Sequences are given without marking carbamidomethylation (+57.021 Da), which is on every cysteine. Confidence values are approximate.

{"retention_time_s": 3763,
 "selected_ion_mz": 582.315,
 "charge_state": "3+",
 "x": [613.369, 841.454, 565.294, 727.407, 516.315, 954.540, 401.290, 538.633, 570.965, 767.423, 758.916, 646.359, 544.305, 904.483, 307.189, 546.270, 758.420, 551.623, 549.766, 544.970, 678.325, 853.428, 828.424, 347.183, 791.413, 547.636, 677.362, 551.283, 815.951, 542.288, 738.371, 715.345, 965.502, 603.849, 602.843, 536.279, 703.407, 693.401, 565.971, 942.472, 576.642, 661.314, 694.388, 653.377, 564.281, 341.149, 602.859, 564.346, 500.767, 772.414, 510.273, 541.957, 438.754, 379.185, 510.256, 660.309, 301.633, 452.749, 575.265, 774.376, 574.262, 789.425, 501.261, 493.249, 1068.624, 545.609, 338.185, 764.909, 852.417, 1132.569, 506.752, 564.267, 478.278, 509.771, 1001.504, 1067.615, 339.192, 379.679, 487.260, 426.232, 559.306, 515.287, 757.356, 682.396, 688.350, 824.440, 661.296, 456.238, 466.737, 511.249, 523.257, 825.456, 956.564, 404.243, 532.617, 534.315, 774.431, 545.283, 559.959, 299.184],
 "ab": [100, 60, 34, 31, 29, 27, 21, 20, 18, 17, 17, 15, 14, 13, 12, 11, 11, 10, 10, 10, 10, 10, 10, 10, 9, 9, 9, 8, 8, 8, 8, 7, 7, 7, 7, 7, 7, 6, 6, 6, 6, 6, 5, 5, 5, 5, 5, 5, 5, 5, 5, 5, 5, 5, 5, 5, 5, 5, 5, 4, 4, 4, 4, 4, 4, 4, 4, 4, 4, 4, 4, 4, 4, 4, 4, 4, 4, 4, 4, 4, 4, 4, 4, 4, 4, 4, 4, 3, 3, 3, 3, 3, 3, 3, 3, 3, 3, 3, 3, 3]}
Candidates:
1. NPEISHLLNNPDLLR (high)
Modifications: none; Molecular formula: C76H125N23O24; Calculated mass: 1743.9268 Da; Explained intensity: 56%; Cleavages seen: 12 of 14; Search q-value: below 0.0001
What each peak is: y5(2+) (307.19); internal ISH (338.19); b3 (341.15); y3 (401.29); b8(2+) (452.75); internal HLLN (478.28); b9-H2O(2+) (500.77); b9-NH3(2+) (501.26); b9(2+) (509.77); y4 (516.32); b5-H2O (523.26); y9(2+) (534.32); y14(3+) (544.31); internal PEISH (564.28); precursor-NH3(3+) (576.64); y10(2+) (602.84); y5 (613.37); y11(2+) (646.36); b6-H2O (660.31); b6-NH3 (661.30); internal PEISHL (677.36); b6 (678.33); y12-NH3(2+) (694.39); y6 (727.41); y13-H2O(2+) (758.42); y13-NH3(2+) (758.92); y13(2+) (767.42); b7-NH3 (774.38); b7 (791.41); y14(2+) (815.95); y7-NH3 (824.44); y7 (841.45); b8 (904.48); y8 (954.54); b9-NH3 (1001.50); y9 (1067.62); y9 isotope (1068.62); b10 (1132.57)

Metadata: Source organism: Adineta vaga. Recorded for this sample: material: whole animal soluble protein extract. Enzyme used for proteolysis: trypsin. Instrument | timsTOF Pro.